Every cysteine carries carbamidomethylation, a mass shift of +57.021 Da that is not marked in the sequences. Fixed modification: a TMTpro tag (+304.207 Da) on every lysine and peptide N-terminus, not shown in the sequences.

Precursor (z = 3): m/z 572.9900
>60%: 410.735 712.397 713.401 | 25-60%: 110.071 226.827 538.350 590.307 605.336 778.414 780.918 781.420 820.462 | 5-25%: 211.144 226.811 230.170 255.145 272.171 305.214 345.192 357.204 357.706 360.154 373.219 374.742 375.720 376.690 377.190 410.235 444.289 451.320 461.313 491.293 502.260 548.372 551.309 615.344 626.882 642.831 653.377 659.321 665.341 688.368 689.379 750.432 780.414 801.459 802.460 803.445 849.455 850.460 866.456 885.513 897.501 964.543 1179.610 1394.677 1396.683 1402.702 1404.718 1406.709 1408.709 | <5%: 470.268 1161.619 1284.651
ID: RPFDFPDSK, very high
Formula: C67[13C]14H123N15[15N]4O21; Theoretical neutral mass: 1715.9492 Da; Precursor mass error: -0.6 ppm; Cleavages seen: 6 of 8; Neutral mass: 1715.948 Da; Residues whose order the peaks leave open: P2-D4
Labelled peaks:
410.74,b4²⁺
590.31,b7²⁺
820.46,b4
538.35,y2
803.45,b4-NH3
802.46,b4-H2O
750.43,y4
897.50,y5
451.32,y1
1179.61,b7
653.38,y3
360.15,int PFD
305.21,whole tag
375.72,y4²⁺
461.31,b1
Looks chimeric with: WNM[+15.9949]LHPLETPR/3 at m/z 571.97, with y2 272.17, y3 373.22, y4 502.26, b2 605.34, y5 615.34, y6 712.40, y7 849.46

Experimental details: Digestion: trypsin. Acquisition was done on Orbitrap Fusion Lumos.